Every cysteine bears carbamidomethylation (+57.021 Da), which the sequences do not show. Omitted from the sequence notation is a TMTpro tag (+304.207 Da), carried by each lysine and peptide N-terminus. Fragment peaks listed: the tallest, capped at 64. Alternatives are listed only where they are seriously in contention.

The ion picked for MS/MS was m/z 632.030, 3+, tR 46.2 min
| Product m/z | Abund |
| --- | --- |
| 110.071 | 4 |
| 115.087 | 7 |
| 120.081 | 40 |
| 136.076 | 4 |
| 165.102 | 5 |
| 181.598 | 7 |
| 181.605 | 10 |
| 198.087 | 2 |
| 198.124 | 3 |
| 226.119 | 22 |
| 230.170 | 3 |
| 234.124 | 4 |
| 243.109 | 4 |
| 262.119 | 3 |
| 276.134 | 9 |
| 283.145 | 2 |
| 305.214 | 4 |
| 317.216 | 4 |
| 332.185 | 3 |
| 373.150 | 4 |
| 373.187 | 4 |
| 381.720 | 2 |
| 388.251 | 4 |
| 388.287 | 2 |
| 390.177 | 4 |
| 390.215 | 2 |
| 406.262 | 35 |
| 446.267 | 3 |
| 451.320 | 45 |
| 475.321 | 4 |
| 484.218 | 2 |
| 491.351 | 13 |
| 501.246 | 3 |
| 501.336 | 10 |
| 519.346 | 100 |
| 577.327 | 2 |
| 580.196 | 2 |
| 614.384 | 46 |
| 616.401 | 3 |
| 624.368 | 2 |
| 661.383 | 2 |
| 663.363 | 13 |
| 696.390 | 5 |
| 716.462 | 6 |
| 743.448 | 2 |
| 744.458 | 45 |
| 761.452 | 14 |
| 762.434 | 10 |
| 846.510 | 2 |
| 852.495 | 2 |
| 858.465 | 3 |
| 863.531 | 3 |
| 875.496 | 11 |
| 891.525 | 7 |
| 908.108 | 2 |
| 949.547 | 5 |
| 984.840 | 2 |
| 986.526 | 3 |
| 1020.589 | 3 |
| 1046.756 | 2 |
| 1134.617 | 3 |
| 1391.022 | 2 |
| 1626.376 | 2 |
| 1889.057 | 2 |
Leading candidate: TIPQFQNFYK (confidence 0.99)
Chemical formula: C78[13C]14H138N16[15N]4O22 | Calculated mass: 1893.0646 Da | Explained intensity: 77% | Bonds covered: 9 of 9 | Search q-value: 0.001 | Precursor neutral mass: 1893.068 Da | Termini: one end was not made by the enzyme | Order taken from the database: none
Annotation: 451.320 y1+ | 614.384 y2+ | 761.452 y3+ | 875.496 y4+ | 406.262 b1+ | 519.346 b2+ | 616.401 b3+ | 744.458 b4+ | 891.525 b5+ | 858.465 y4-NH3+ | 986.526 y5-NH3+ | 501.336 b2-H2O+ | 491.351 a2+ | 716.462 a4+ | 863.531 a5+ | 198.124 PQ-CO internal | 226.119 PQ internal | 234.124 NF-CO internal | 243.109 QN internal | 262.119 NF internal | 276.134 QF internal | 373.187 PQF internal | 390.177 FQN internal | 501.246 PQFQ internal | 120.081 Imm-F | 136.076 Imm-Y | 305.214 tag ion

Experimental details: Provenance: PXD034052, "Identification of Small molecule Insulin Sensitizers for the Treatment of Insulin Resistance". Sample origin: Mus musculus. Recorded for this sample: multiplex: pooled TMTpro-16plex channels of mixed experimental conditions. The protease here was trypsin. Instrument: Orbitrap Eclipse (fragmentation by HCD).